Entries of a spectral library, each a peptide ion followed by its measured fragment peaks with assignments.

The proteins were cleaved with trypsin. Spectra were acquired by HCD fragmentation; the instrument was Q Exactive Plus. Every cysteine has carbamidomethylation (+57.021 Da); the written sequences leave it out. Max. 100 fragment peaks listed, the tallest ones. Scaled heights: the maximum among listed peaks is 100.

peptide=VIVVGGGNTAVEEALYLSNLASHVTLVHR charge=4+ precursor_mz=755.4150
207.113 | 2
209.140 | 1 internal-HV-CO
211.144 | 7
212.103 | 3
213.138 | 2
213.159 | 100 b2
213.181 | 1
214.119 | 2 internal-VGG
215.139 | 2 internal-TL
216.097 | 5 internal-NT
217.133 | 2
219.174 | 2
225.099 | 4 internal-SH
226.082 | 2
226.118 | 2
228.133 | 8 internal-NL
229.093 | 4 internal-GGN
229.118 | 10 internal-VE
231.097 | 3 internal-EE-CO
233.128 | 2
235.107 | 2
237.134 | 2 internal-HV
240.134 | 2
241.079 | 8 internal-EE-H2O
242.186 | 6
243.109 | 2
244.165 | 2
245.128 | 2
249.159 | 18 internal-LY-CO
252.146 | 2
254.150 | 2 internal-TAV-H2O
255.110 | 2
256.166 | 2 internal-VVG
259.092 | 13 internal-EE
261.156 | 4
267.207 | 6
270.181 | 7
272.157 | 1 internal-TAV
277.154 | 13 internal-LY
280.167 | 1
286.114 | 4 internal-GGGN
295.147 | 2 y2-NH3
297.155 | 2 internal-LSN-H2O
300.157 | 2 internal-AVE
312.121 | 6 internal-EEA-H2O
312.178 | 14 y2
312.228 | 39 b3
314.173 | 4 internal-EAL
315.166 | 11 internal-LSN
324.128 | 1
330.130 | 10 internal-EEA
340.159 | 2
348.191 | 5 internal-ALY
358.163 | 3 internal-VEE
369.148 | 4
369.248 | 5 internal-IVVG
383.301 | 2 a4
385.183 | 2
386.201 | 2 internal-NTAV
387.161 | 2
390.169 | 2
397.211 | 2
411.245 | 17 y3
411.297 | 5 b4
412.191 | 2
429.199 | 2 internal-AVEE
440.184 | 5
441.171 | 2
451.190 | 1
458.197 | 2
461.199 | 1
461.271 | 1 internal-ALYL
468.220 | 2
522.241 | 2
524.329 | 5 y4
539.256 | 6
540.244 | 6
557.264 | 2
591.318 | 2
625.377 | 15 y5
625.471 | 2
638.325 | 1
639.310 | 2
724.444 | 7 y6
798.456 | 1
850.500 | 2
861.500 | 6 y7
868.489 | 4 b10
876.475 | 2
948.535 | 9 y8
986.563 | 1
1019.578 | 7 y9
1132.643 | 1
1186.598 | 1
1246.695 | 1 y11
1260.747 | 2
1333.730 | 4 y12
1334.730 | 4 y12 13C
1610.888 | 2
2114.420 | 2
Match probability: 99%

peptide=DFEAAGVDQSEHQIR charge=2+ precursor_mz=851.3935
119.684 | 1
120.081 | 18 imm F
129.102 | 29
129.844 | 2
130.066 | 1
130.086 | 2
135.002 | 2
143.082 | 3 internal-AA
162.267 | 1
172.075 | 2
173.092 | 3 internal-EA-CO
175.087 | 3
175.119 | 14 y1
178.053 | 2
183.076 | 2 internal-EA-H2O
201.088 | 9 internal-EA
215.140 | 3
217.099 | 2
228.134 | 2 internal-AGV
235.108 | 100 a2
243.136 | 2
244.093 | 3 internal-DQ
245.093 | 2 b2-H2O
254.114 | 3 internal-EAA-H2O
258.110 | 2
263.103 | 52 b2
272.125 | 4 internal-EAA
276.173 | 2
277.117 | 4 internal-FE
288.203 | 8 y2
291.102 | 2
299.171 | 3 internal-AAGV
311.138 | 3
316.517 | 2
318.968 | 2
348.156 | 5 internal-FEA
364.148 | 2 a3
365.104 | 2
376.150 | 2
392.145 | 37 b3
416.262 | 13 y3
418.158 | 3
443.135 | 2
445.185 | 2
463.182 | 13 b4
506.738 | 3 y8++
553.320 | 26 y4
569.248 | 2
584.784 | 4 y10++
591.237 | 3 b6
620.310 | 5 y11++
655.824 | 4 y12++
682.362 | 8 y5
720.841 | 3
758.030 | 3
769.400 | 22 y6
880.426 | 7 y7-NH3
897.455 | 32 y7
994.465 | 4 y8-H2O
1012.481 | 54 y8
1111.550 | 12 y9
1151.538 | 4 y10-NH3
1168.570 | 67 y10
1239.611 | 29 y11
1310.644 | 17 y12
1439.665 | 3
Match probability: 99%